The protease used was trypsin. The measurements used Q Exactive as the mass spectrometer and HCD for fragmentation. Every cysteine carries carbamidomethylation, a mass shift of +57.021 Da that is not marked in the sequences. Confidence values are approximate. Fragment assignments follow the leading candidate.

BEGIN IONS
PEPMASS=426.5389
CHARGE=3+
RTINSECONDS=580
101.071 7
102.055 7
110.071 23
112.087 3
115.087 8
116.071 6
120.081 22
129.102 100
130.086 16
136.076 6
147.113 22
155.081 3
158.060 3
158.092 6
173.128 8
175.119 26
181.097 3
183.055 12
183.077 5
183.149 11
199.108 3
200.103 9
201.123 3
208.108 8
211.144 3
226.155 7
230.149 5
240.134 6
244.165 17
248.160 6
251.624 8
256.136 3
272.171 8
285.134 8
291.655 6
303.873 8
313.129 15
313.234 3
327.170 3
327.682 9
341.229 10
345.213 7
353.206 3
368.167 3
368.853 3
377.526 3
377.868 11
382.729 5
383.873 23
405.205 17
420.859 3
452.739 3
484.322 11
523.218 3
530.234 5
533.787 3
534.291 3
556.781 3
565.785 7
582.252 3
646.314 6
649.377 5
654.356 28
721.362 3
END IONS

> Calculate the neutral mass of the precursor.
Evaluating 3 × (m/z − 1.00728) gives 1276.595 Da.

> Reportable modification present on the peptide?
Yes. Modification entry: oxidation on M1 and oxidation on M4.

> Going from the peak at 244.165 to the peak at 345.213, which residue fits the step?
Peak-to-peak difference 101.048; matches threonine (T), residue mass 101.048.

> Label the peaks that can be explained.
- y1 +K, 147.113
- y2 +P, 244.165
- y3 +T, 345.213
- y7(2+), 452.739
- y9(2+) +PE, 565.785
- y9(3+), 377.526
- y1-H2O, 129.102
- y1-NH3, 130.086
- y2-H2O, 226.155
- y9-CH4SO(2+), 533.787
- y9-H2O(2+), 556.781
- b2-CH4SO, 181.097
- precursor-CH4SO(3+), 405.205
- precursor-NH3(3+), 420.859
- E immonium, 102.055
- H immonium, 110.071
- F immonium, 120.081
- y9-CH4SO(2+) isotope, 534.291

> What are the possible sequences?
1. M[+15.9949]PEM[+15.9949]HFKTPK (0.99)